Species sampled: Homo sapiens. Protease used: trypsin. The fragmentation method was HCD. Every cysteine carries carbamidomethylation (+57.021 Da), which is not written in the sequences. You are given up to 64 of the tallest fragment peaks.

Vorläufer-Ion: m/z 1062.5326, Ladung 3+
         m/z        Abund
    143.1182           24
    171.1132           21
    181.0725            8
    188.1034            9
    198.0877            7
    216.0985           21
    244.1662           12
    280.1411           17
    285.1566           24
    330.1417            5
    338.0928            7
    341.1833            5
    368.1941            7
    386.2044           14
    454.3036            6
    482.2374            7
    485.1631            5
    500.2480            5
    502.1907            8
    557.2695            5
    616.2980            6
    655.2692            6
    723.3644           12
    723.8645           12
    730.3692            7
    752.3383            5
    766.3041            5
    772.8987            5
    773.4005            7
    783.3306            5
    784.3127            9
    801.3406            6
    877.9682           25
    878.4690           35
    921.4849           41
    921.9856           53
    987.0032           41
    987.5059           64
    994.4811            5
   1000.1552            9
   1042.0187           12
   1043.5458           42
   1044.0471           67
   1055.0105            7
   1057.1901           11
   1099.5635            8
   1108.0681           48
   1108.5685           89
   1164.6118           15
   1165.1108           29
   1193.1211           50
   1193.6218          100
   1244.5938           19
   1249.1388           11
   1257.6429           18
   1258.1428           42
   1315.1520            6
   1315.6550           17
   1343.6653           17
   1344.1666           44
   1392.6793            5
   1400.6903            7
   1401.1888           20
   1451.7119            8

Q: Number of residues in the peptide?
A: The peptide is 29 residues long.

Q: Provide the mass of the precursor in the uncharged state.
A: From (m/z − 1.00728) × 3 we get 3184.576 Da.

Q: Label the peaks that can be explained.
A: [(730.3692, "y6"), (616.2980, "y10^2+"), (723.3644, "y12^2+"), (772.8987, "y13^2+"), (877.9682, "y15^2+"), (921.4849, "y16^2+"), (987.0032, "y17^2+"), (1043.5458, "y18^2+"), (1108.0681, "y19^2+"), (1164.6118, "y20^2+"), (1193.1211, "y21^2+"), (1257.6429, "y22^2+"), (1315.1520, "y23^2+"), (1343.6653, "y24^2+"), (1400.6903, "y25^2+"), (171.1132, "b2"), (285.1566, "b3"), (386.2044, "b4"), (500.2480, "b5"), (557.2695, "b6"), (801.3406, "b8"), (1099.5635, "b21^2+"), (1249.1388, "y22-NH3^2+"), (368.1941, "b4-H2O"), (482.2374, "b5-H2O"), (655.2692, "b7-NH3"), (783.3306, "b8-H2O"), (784.3127, "b8-NH3"), (143.1182, "a2"), (330.1417, "internal NTN"), (723.8645, "y12^2+ isotope"), (773.4005, "y13^2+ isotope"), (878.4690, "y15^2+ isotope"), (921.9856, "y16^2+ isotope"), (987.5059, "y17^2+ isotope"), (1044.0471, "y18^2+ isotope"), (1108.5685, "y19^2+ isotope"), (1165.1108, "y20^2+ isotope"), (1193.6218, "y21^2+ isotope"), (1258.1428, "y22^2+ isotope"), (1315.6550, "y23^2+ isotope"), (1344.1666, "y24^2+ isotope"), (1401.1888, "y25^2+ isotope")]

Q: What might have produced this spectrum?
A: AVNTNGDEGLELMSPIVTISREEGLCQPR, probability 0.99

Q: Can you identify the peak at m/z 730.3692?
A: m/z 730.3692: y6, the last 6 residues (GLCQPR), charge 1+.

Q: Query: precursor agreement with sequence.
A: Calculation gives m/z 1062.5237, hence an error of +8.4 ppm.

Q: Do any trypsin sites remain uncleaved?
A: Cleavage did not occur after R21; the total is 1.